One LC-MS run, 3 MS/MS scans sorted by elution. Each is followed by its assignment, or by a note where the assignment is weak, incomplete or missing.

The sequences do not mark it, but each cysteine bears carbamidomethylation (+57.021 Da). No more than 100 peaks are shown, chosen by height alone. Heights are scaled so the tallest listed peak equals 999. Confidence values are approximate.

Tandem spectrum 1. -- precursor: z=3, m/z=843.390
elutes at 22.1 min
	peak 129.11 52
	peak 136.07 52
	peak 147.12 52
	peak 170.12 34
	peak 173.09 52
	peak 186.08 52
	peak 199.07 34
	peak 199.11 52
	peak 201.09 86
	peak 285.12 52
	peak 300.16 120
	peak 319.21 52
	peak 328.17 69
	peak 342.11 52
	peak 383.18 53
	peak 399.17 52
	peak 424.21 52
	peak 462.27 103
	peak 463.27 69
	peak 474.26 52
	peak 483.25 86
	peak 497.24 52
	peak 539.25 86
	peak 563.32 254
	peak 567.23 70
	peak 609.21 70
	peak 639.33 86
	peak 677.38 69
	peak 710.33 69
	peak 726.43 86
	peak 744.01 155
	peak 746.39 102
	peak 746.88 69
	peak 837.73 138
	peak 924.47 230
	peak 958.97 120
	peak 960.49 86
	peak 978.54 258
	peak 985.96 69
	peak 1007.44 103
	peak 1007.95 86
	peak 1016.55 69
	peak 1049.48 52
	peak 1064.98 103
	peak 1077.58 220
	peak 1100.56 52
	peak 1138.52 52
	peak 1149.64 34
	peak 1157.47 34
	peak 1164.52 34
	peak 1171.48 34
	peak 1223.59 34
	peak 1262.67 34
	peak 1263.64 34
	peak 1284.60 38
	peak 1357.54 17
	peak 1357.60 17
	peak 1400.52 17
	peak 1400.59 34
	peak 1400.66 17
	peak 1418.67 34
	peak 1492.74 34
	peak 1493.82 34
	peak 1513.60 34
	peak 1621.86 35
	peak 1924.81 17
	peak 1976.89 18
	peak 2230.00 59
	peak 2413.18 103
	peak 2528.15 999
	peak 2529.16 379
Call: EAVTNS[+79.9663]PEEGTANAVEASKPFTAK
How sure: likely, 80%
Lower-ranked matches: EAVT[+79.9663]NSPEEGTANAVEASKPFTAK (long shot, 5%)
Peak identities for the first candidate: 147.12 is y1+; 563.32 is y5+; 978.54 is y9+; 1077.58 is y10+; 1262.67 is y12+; 746.39 is y15++; 201.09 is b2+; 300.16 is b3+; 497.24 is b5-H2O+; 173.09 is a2+; 837.73 is precursor-NH3+++

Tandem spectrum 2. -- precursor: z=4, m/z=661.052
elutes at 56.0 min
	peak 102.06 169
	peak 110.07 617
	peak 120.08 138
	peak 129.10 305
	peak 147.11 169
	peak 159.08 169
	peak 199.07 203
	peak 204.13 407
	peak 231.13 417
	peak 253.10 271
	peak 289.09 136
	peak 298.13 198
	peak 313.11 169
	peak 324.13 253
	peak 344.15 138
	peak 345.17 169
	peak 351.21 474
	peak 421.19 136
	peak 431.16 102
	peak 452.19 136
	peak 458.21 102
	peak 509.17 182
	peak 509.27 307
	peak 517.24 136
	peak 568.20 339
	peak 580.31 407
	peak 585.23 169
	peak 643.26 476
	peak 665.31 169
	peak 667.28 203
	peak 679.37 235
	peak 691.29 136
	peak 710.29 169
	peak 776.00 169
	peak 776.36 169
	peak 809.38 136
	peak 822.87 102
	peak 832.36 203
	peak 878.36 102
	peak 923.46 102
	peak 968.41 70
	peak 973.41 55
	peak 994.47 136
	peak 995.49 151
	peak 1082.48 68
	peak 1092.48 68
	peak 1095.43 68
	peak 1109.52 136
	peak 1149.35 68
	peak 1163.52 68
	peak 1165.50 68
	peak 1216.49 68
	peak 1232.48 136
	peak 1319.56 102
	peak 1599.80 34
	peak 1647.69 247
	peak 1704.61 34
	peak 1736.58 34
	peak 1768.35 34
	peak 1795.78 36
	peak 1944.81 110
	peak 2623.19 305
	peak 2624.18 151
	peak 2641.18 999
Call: ESVDDGKHEANAAAHDAEDVASAFGK
How sure: very likely, 90%
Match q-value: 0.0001
Peak identities: 147.11 is y1+; 204.13 is y2+; 351.21 is y3+; 509.27 is y5+; 580.31 is y6+; 679.37 is y7+; 923.46 is y9+; 994.47 is y10+; 1109.52 is y11+; 822.87 is y17++; 1163.52 is y23++; 776.00 is y23+++; 1647.69 is b16+; 832.36 is b25+++; 129.10 is y1-H2O+; 1092.48 is y11-NH3+; 199.07 is b2-H2O+; 585.23 is b6-H2O+; 1165.50 is b11-NH3+; 1944.81 is b19-H2O+; 973.41 is b19-NH3++; 102.06 is a1+; 2641.18 is precursor+; 324.13 is int AHD; 344.15 is int EDV; 452.19 is int HEAN; 110.07 is imm. H; 120.08 is imm. F

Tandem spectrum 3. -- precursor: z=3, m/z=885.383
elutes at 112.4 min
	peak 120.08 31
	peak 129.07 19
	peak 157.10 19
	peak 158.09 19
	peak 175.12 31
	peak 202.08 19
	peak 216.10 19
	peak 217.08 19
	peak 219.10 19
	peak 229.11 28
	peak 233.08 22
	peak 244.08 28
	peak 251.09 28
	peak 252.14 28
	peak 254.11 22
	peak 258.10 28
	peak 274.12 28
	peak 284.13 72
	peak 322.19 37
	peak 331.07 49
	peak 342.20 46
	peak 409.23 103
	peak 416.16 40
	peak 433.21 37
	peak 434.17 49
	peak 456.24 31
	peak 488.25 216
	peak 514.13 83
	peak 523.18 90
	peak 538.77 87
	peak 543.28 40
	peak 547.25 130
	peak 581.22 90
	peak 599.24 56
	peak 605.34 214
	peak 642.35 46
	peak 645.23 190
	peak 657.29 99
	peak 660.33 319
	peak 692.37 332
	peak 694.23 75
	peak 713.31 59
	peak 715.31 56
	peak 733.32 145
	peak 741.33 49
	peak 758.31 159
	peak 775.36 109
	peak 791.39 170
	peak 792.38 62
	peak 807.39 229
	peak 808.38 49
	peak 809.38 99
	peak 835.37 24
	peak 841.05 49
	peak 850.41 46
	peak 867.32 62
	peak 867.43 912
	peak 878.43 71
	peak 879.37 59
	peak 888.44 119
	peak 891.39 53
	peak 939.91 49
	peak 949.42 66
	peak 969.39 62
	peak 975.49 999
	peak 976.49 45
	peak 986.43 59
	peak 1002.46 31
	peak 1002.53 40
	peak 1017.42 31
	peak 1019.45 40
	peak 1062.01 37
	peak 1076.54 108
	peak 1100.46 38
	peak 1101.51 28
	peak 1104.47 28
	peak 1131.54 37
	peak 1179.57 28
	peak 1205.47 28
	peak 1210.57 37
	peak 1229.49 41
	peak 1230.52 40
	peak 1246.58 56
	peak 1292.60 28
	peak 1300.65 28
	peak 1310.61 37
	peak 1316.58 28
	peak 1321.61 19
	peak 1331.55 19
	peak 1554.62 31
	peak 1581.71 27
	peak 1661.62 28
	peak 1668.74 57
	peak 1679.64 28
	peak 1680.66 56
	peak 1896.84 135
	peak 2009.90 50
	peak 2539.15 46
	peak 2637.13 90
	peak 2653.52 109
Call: S[+79.9663]YSNLLDLNEDSM[+15.9949]TPADSPVSFR
How sure: very likely, 85%
Lower-ranked matches: SYS[+79.9663]NLLDLNEDSM[+15.9949]TPADSPVSFR (long shot, 15%)
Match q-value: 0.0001
Peak identities for the first candidate: 175.12 is y1+; 322.19 is y2+; 409.23 is y3+; 605.34 is y5+; 692.37 is y6+; 807.39 is y7+; 878.43 is y8+; 975.49 is y9+; 488.25 is y9++; 1076.54 is y10+; 538.77 is y10++; 1310.61 is y12+; 713.31 is y13++; 1668.74 is y15+; 891.39 is y16++; 1896.84 is y17+; 2009.90 is y18+; 1062.01 is y19++; 331.07 is b2+; 645.23 is b5+; 758.31 is b6+; 986.43 is b8+; 1100.46 is b9+; 1229.49 is b10+; 1679.64 is b14+; 158.09 is y1-NH3+; 1292.60 is y12-H2O+; 939.91 is y17-H2O++; 434.17 is b4-H3PO4+; 514.13 is b4-H2O+; 547.25 is b5-H3PO4+; 660.33 is b6-H3PO4+; 775.36 is b7-H3PO4+; 888.44 is b8-H3PO4+; 969.39 is b8-NH3+; 1131.54 is b10-H3PO4+; 1246.58 is b11-H3PO4+; 1581.71 is b14-H3PO4+; 1661.62 is b14-H2O+; 879.37 is precursor-H2O+++; 456.24 is int NLLD; 120.08 is imm. F

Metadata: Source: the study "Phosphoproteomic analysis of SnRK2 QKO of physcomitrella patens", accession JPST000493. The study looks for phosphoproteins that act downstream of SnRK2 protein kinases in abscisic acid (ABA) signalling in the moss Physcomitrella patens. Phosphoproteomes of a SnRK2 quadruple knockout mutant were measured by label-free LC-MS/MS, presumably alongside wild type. Conditions of this sample: organism: Physcomitrella patens. The proteins underwent trypsin digestion. Run on TripleTOF 5600.